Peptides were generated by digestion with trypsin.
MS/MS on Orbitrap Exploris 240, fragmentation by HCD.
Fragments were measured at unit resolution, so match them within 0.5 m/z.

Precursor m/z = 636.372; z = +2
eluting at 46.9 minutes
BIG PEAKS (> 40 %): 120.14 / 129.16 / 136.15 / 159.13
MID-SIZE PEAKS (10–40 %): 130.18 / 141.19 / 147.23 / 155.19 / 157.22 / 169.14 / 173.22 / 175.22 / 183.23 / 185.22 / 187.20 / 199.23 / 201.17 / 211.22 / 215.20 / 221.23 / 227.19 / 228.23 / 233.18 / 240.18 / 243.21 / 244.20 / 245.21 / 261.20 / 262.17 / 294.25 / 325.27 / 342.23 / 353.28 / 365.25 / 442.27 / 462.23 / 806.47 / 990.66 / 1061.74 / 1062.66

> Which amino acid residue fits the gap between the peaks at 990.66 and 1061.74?
The separation is 71.08, consistent with alanine (A) at residue mass 71.04.

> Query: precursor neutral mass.
1270.729 Da, i.e. (m/z − 1.00728) × 2.

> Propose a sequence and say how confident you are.
LPAALEQALAFK, probability 99%

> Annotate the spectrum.
120.14 (imm(F)) | 129.16 (y1-H2O) | 147.23 (y1) | 183.23 (a2) | 211.22 (b2) | 294.25 (y2) | 325.27 (a4) | 353.28 (b4) | 365.25 (y3) | 806.47 (y7) | 990.66 (y9) | 1061.74 (y10) | 1062.66 (y10 iso1)

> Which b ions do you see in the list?
b2 and b4.